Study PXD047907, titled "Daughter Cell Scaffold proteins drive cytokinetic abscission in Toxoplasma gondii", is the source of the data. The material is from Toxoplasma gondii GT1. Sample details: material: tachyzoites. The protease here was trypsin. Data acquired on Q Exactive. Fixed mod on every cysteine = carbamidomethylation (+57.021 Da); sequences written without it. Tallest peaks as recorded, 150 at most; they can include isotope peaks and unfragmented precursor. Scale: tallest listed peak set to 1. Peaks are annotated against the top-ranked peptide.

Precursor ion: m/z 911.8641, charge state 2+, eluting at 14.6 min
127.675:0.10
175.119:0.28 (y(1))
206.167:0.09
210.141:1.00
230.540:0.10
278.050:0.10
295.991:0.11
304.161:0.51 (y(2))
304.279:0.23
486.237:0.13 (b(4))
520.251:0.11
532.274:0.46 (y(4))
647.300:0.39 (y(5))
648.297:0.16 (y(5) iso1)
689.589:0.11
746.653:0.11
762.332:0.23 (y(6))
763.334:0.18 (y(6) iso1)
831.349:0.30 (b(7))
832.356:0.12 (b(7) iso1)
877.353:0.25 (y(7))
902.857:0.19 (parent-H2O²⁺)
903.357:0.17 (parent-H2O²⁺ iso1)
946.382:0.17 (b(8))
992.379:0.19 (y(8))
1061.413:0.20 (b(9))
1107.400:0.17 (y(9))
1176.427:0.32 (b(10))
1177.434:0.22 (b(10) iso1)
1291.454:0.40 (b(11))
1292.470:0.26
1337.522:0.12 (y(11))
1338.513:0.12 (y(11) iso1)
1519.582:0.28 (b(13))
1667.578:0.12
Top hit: AREETEDDDDDVEER [0.99]
Precursor error: -0.0 ppm | Explained intensity: 70% | Bonds covered: 9 of 14 | From protein: Transmembrane protein (TGGT1_249570, S7WG79) | Protein positions: 233-247 | Observed mass: 1821.714 Da